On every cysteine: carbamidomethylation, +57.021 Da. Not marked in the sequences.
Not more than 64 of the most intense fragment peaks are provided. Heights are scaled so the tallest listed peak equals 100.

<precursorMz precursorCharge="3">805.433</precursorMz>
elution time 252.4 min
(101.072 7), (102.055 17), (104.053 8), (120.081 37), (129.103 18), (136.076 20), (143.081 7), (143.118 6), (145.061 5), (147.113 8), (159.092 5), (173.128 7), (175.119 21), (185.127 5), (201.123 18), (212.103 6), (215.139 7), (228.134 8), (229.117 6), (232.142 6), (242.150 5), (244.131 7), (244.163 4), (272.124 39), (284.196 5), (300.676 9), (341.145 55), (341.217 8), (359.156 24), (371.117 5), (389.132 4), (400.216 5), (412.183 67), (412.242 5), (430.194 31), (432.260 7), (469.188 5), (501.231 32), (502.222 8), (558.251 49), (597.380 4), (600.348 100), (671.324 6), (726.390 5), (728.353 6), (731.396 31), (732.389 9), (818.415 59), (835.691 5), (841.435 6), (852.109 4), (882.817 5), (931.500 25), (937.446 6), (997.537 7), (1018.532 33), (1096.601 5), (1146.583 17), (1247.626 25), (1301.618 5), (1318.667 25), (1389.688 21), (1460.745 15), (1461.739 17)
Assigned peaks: y_1 = 175.119, y_2 = 232.142, y_4 = 432.260, y_6 = 600.348, y_6^2+ = 300.676, y_7 = 731.396, y_8 = 818.415, y_9 = 931.500, y_10 = 1018.532, y_11 = 1146.583, y_12 = 1247.626, y_13 = 1318.667, y_14 = 1389.688, y_15 = 1460.745, b_2 = 272.124, b_3 = 359.156, b_4 = 430.194, b_5 = 501.231, b_6 = 558.251, b_7 = 671.324, b_8 = 728.353, b_9 = 841.435, b_12 = 1096.601, b_3-H2O = 341.145, b_4-H2O = 412.183, a_2 = 244.131, int. AA = 143.081, int. LS-CO = 173.128, int. LA = 185.127, int. LS = 201.123, int. GIG = 228.134, int. AGI = 242.150, int. IGL = 284.196, int. GIGL = 341.217, Q immonium = 101.072, M immonium = 104.053, y_15 M+1 = 1461.739
Best candidate: (+43.01)-DLSAAGIGLLAAATQSLSMPASLGR
Confidence: high, 99%
Could also be: none close
PTMs: carbamylation on the N-terminus | Matched intensity: 78% | Observed mass: 2413.277 Da | Residues whose order the peaks leave open: D1-L2, P20-A21, S22-L23

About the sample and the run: Sample species: Homo sapiens. Recorded for this sample: material: cell line; strain: TOV112DR. Cleavage enzyme: trypsin. The fragments were produced by HCD.